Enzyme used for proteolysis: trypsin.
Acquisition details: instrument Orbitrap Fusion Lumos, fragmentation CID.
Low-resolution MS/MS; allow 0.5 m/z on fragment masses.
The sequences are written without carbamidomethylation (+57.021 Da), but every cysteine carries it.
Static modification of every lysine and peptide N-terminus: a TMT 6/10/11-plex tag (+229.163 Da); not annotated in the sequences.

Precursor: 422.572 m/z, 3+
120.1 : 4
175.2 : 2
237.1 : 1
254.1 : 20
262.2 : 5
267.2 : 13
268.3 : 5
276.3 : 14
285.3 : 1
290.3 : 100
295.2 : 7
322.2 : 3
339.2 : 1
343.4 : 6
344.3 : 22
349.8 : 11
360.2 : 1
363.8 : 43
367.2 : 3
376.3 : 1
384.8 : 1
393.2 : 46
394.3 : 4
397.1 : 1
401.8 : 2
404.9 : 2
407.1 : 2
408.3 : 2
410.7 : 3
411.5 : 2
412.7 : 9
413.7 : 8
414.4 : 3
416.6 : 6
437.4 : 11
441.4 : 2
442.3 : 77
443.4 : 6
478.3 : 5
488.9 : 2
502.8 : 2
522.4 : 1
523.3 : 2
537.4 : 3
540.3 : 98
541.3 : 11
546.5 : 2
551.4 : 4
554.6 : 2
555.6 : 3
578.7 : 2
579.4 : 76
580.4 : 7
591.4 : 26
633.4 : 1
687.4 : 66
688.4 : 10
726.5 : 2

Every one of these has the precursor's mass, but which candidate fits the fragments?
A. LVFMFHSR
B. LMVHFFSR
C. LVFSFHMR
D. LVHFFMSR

Answer: D, LVHFFMSR.

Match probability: 99%
Matched peaks: F immonium 120.1, y1 175.2, y2 262.2, b3^2 290.3, b1 343.4, y5^2 344.3, b4^2 363.8, y3 393.2, y3 iso1 394.3, y6^2 412.7, a2 414.4, b5^2 437.4, b2 442.3, b2 iso1 443.4, y4-NH3 523.3, b7-H2O^2 537.4, y4 540.3, y4 iso1 541.3, a3 551.4, b3 579.4, b3 iso1 580.4, y5 687.4, y5 iso1 688.4, b4 726.5